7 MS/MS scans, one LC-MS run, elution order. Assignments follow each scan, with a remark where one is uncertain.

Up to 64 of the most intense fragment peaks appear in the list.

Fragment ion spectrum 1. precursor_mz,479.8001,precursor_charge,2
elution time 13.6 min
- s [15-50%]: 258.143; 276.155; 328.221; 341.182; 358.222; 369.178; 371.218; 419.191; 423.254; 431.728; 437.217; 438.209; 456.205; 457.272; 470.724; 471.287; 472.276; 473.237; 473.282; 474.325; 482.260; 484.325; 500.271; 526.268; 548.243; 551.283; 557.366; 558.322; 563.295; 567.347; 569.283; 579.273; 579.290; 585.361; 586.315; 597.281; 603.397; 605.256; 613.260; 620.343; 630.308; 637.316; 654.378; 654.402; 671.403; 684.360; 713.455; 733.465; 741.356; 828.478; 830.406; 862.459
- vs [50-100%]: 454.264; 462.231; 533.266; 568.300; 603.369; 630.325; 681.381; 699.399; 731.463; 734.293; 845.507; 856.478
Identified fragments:
474.33: y4
603.37: y5 +E
731.46: y6 +K
845.51: y7 +N
423.25: y7²⁺
586.32: b5
699.40: b6 +L
585.36: y5-H2O
713.46: y6-H2O
828.48: y7-NH3
568.30: b5-H2O
569.28: b5-NH3
681.38: b6-H2O
558.32: a5
671.40: a6
471.29: precursor-NH3²⁺
328.22: internal-TLL
472.28: internal-KETL
Likeliest peptide: LNKETLLK - fairly confident, 95%
Precursor mass error: -0.2 ppm | Stretches of unproven order: L7-K8

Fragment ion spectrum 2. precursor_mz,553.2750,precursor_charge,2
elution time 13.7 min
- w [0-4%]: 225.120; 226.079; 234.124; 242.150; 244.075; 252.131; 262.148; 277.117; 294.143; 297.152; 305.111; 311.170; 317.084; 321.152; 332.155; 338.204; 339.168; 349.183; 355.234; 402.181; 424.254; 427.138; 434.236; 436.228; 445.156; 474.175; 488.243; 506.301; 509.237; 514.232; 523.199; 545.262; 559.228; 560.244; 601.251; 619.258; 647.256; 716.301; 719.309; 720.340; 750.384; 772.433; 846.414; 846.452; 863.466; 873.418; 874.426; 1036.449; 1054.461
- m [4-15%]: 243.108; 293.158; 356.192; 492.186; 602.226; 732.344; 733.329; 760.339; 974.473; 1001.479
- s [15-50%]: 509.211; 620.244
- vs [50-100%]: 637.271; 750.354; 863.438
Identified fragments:
262.15: y2 +SR
349.18: y3 +S
509.21: y4 +C(+57.02)
637.27: y5 +Q
750.35: y6 +L
863.44: y7 +L
243.11: b2 +NQ
356.19: b3 +L
332.16: y3-NH3
492.19: y4-NH3
619.26: y5-H2O
620.24: y5-NH3
732.34: y6-H2O
733.33: y6-NH3
846.41: y7-NH3
974.47: y8-NH3
226.08: b2-NH3
339.17: b3-NH3
242.15: internal-QL
355.23: internal-QLL
402.18: internal-LQC(+57.02)
Likeliest peptide: NQLLQC(+57.02)SSR - fairly confident, 95%
Precursor mass error: +0.8 ppm | Stretches of unproven order: N1-Q2, S8-R9

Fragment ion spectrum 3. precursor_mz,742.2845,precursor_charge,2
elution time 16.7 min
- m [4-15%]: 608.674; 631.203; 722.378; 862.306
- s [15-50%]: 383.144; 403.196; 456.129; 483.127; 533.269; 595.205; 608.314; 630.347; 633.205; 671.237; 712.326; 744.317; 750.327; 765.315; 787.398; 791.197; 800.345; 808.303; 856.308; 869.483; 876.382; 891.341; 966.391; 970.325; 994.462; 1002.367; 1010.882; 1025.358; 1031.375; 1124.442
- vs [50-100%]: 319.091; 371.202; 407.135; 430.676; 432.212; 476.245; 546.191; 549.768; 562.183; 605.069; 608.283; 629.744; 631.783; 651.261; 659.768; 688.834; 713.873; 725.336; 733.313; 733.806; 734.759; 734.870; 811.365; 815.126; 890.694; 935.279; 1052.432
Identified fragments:
476.25: y4
533.27: y5 +G
1052.43: y9
546.19: b4
Likeliest peptide: (+42.01)-MEENM(+15.99)EEGQNSK - doubtful, 35%

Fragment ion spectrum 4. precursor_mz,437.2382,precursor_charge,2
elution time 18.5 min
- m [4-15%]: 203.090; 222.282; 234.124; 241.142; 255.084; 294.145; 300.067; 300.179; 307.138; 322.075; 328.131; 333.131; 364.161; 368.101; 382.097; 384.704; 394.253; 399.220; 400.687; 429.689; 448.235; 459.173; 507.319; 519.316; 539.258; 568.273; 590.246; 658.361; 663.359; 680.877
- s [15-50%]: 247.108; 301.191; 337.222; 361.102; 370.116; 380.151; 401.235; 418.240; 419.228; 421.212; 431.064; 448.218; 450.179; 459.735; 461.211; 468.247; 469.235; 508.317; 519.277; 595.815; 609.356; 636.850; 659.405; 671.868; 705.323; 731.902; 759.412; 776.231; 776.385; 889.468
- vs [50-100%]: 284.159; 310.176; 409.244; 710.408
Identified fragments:
310.18: y2 +YK
409.24: y3 +V
508.32: y4 +V
609.36: y5 +T
710.41: y6 +T
247.11: b2-H2O
Likeliest peptide: YTTVVYK - fairly confident, 90%
Precursor mass error: -2.9 ppm | Stretches of unproven order: Y6-K7

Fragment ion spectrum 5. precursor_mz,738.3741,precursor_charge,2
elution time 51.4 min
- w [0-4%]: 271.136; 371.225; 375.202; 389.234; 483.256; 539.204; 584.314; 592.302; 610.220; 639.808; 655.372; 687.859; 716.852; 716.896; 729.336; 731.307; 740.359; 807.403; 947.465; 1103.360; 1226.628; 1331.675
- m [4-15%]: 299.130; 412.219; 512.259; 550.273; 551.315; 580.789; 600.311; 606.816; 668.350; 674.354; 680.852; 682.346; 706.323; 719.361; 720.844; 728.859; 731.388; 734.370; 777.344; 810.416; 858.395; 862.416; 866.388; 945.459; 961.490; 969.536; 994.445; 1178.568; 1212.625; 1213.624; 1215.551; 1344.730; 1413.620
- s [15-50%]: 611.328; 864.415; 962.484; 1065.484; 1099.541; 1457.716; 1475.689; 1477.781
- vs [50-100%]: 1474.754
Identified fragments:
680.85: y12²⁺
858.40: b8
1215.55: b11 +LDE
551.32: b6-H2O
728.86: precursor-H2O²⁺
Likeliest peptide: NLRAGGC(+57.02)ELDEIK isolated at M+1 - leaning, 80%

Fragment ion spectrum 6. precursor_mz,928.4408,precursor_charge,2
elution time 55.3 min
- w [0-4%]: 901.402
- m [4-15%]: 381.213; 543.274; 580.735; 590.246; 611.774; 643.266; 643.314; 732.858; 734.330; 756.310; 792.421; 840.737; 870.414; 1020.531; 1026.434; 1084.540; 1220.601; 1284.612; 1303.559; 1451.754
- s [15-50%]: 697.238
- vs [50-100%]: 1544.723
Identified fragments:
1284.61: y10
1544.72: y12 +PY
643.31: b6
1084.54: b10
Likeliest peptide: (-17.03)-QTVPYAEPKSEYFWK - tentative, 40%

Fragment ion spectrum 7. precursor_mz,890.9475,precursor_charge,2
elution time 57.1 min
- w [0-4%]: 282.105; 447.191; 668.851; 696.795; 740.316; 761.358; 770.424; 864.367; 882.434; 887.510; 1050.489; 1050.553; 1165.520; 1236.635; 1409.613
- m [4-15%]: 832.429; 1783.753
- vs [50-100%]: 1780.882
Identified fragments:
887.51: y7
1050.55: y8 +Y
1236.64: y9 +W
1050.49: b8
1165.52: b9 +D
761.36: b12²⁺ +DQL
882.43: precursor-NH3²⁺
1780.88: precursor
Likeliest peptide: DTTQVWYRDDQLIK - fairly confident, 90%
Precursor mass error: +0.7 ppm | Stretches of unproven order: D1-V5, D10-L12, I13-K14

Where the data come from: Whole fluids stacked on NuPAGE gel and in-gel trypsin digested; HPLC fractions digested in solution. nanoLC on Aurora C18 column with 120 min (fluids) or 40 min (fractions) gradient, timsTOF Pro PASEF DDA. Protease used: trypsin. Acquired on timsTOF Pro.